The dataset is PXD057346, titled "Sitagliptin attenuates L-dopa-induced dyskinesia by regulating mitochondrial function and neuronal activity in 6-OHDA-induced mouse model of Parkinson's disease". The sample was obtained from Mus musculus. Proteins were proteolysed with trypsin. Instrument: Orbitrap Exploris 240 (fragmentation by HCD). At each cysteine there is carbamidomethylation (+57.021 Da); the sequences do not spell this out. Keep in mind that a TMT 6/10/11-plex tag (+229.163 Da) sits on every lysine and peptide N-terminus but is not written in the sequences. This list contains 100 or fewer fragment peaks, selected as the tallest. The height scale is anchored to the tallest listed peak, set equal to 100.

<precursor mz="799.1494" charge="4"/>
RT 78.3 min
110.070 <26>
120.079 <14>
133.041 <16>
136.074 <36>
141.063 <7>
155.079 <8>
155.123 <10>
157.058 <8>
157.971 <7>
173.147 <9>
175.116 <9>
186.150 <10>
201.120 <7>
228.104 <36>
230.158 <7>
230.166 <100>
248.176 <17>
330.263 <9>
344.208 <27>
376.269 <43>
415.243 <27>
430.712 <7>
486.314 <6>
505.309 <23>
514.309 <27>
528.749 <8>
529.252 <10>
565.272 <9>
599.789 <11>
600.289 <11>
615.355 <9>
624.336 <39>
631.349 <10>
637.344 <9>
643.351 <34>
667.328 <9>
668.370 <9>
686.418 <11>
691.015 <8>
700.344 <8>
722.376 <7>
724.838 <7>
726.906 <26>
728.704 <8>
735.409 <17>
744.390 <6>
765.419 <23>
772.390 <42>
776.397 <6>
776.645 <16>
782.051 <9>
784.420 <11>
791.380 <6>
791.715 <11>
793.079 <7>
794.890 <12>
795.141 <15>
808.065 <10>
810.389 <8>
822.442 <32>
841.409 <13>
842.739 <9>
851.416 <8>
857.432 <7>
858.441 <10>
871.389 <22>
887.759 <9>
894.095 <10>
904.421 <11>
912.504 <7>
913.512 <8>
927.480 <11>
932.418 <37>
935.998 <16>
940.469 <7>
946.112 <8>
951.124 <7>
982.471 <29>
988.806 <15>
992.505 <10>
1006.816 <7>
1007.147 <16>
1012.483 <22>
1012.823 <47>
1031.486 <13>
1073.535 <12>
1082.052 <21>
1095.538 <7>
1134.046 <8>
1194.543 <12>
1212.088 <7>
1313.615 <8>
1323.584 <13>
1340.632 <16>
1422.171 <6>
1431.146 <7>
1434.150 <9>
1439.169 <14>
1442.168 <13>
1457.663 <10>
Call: NAVEECVYEFRDKLCGPYEK (near certain)
Modified residues: only the fixed ones
Precursor mass error: -15.9 ppm
Share of listed intensity explained: 57%
Bond coverage: 18 of 19
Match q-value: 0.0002
Order not fixed by the main ion series: F10-R11
Interpreted peaks:
mz,ion
376.27,y1
505.31,y2
668.37,y3
765.42,y4
822.44,y5
982.47,y6
726.91,y8++
784.42,y9++
936.00,y11++
624.34,y11+++
1082.05,y13++
808.07,y15+++
1340.63,y17++
894.10,y17+++
344.21,b1
415.24,b2
514.31,b3
643.35,b4
772.39,b5
932.42,b6
1031.49,b7
1194.54,b8
1323.58,b9
871.39,b12++
700.34,b13+++
791.38,b15+++
810.39,b16+++
842.74,b17+++
927.48,y11-NH3++
1073.54,y13-NH3++
486.31,a3
615.36,a4
904.42,a6
794.89,prec-NH3++++
120.08,immonium F
133.04,immonium C(cam)
136.07,immonium Y
230.17,intact tag
791.72,b15+++ isotope
795.14,prec-NH3++++ isotope